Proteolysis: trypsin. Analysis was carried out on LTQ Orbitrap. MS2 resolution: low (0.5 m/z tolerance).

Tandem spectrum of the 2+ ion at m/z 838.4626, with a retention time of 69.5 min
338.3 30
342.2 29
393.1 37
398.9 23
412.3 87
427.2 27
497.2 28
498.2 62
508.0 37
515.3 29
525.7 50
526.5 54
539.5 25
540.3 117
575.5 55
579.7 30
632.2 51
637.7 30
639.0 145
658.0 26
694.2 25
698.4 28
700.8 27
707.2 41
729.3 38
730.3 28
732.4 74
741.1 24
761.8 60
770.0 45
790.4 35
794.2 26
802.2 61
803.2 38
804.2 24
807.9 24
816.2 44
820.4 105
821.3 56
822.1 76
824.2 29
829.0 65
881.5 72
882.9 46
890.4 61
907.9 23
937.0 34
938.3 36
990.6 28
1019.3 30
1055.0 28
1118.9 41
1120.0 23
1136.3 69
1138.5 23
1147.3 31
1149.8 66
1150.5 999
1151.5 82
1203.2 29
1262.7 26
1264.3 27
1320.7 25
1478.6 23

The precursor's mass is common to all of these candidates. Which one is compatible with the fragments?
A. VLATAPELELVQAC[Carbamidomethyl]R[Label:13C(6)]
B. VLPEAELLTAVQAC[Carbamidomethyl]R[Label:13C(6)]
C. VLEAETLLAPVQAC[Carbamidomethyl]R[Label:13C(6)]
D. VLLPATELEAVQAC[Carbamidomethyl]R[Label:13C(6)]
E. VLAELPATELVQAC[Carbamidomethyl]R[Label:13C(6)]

Candidate E. The number of matched b and y ions is 8 for A, 6 for B, 9 for C, 6 for D and 12 for E.

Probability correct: 99%
Peak labels:
412.3: y3
540.3: y4
639.0: y5
881.5: y7
1150.5: y10
526.5: b5
1151.5: y10+i